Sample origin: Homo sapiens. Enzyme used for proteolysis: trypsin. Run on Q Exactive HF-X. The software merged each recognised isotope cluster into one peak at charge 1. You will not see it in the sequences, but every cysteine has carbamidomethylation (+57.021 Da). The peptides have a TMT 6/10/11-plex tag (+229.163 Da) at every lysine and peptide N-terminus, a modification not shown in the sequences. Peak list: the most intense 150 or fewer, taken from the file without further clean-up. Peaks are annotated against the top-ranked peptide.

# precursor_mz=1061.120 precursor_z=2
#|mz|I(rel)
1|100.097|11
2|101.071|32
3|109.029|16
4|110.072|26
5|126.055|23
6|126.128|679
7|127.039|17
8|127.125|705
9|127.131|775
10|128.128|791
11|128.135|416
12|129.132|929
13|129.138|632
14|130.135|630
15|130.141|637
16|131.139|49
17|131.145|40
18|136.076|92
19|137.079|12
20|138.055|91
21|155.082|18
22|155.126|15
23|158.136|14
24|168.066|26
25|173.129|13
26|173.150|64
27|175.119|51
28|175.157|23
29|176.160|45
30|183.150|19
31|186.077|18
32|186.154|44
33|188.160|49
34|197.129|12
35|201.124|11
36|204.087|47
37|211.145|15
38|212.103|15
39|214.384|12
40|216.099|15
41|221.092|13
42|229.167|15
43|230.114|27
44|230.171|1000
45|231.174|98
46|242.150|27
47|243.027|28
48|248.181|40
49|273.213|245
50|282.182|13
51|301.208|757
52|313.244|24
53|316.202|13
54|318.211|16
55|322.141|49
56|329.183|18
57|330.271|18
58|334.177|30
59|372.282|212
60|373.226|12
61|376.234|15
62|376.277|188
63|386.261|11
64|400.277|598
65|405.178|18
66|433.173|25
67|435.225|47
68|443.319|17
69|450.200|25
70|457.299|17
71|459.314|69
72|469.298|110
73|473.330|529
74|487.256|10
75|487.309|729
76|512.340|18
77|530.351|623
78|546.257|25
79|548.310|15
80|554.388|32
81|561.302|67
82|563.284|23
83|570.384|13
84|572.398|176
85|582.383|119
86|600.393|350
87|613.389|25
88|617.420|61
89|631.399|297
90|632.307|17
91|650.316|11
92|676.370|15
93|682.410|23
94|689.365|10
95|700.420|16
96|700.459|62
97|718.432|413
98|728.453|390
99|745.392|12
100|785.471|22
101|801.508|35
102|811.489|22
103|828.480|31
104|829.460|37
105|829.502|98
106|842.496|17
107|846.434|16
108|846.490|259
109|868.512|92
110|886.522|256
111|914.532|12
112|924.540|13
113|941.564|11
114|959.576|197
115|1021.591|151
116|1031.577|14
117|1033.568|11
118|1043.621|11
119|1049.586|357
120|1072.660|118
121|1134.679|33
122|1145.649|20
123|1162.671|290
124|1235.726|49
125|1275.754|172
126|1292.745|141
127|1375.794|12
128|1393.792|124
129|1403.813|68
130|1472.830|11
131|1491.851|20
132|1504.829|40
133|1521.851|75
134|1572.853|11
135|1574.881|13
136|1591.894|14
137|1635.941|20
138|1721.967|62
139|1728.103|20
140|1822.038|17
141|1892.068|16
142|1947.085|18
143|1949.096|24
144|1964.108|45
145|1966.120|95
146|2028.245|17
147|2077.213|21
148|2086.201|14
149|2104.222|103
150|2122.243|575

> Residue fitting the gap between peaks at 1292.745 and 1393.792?
Gap 101.047: threonine (T), residue mass 101.048.

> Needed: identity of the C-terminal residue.
Lysine, written K.

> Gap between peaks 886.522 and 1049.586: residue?
The difference is 163.064, which corresponds to tyrosine (Y), residue mass 163.063.

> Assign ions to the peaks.
101.071: Imm-Q
126.128: reporter
127.125: reporter
127.131: reporter
128.128: reporter
128.135: reporter
129.132: reporter
129.138: reporter
130.135: reporter
130.141: reporter
131.139: reporter
131.145: reporter
136.076: Imm-Y
137.079: Imm-Y 13C
155.082: int(GP)
173.129: int(SI-CO)
201.124: int(SI)
212.103: int(QT-H2O)
216.099: int(QS)
221.092: int(GY)
230.114: int(QT)
230.171: tag ion
231.174: tag ion 13C
242.150: int(IQ)
273.213: a1
301.208: b1
322.141: int(TGY)
329.183: int(SIQ)
334.177: int(GYL)
372.282: a2
376.277: y1
400.277: b2
435.225: int(TGYL)
450.200: int(QTGY)
459.314: a3
469.298: b3-H2O
473.330: y2
487.309: b3
512.340: y3-H2O
530.351: y3
572.398: a4
582.383: b4-H2O
600.393: b4
613.389: y4-H2O
631.399: y4
700.420: y5-H2O
700.459: a5
718.432: y5
728.453: b5
801.508: a6
811.489: b6-H2O
828.480: y6-H2O
829.460: y6-NH3
829.502: b6
846.490: y6
868.512: b7-H2O
886.522: b7
941.564: y7-H2O
959.576: y7
1021.591: a8
1031.577: b8-H2O
1049.586: b8
1072.660: y8
1134.679: a9
1145.649: b9-NH3
1162.671: b9
1235.726: y9
1275.754: b10
1292.745: y10
1375.794: y11-H2O
1393.792: y11
1403.813: b11
1472.830: b12-H2O
1504.829: y12-NH3
1521.851: y12
1574.881: b13-NH3
1591.894: b13
1721.967: y14

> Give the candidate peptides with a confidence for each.
AVSIQTGYLIQSTGPK
P(correct): 0.99

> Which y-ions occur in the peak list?
y1, y2, y3, y4, y5, y6, y7, y8, y9, y10, y11, y12 and y14.

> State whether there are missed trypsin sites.
No missed cleavages.

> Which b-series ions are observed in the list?
b1, b2, b3, b4, b5, b6, b7, b8, b9, b10, b11 and b13.

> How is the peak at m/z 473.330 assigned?
The peak at m/z 473.330 belongs to y2, i.e. the last 2 residues (PK), charge 1+.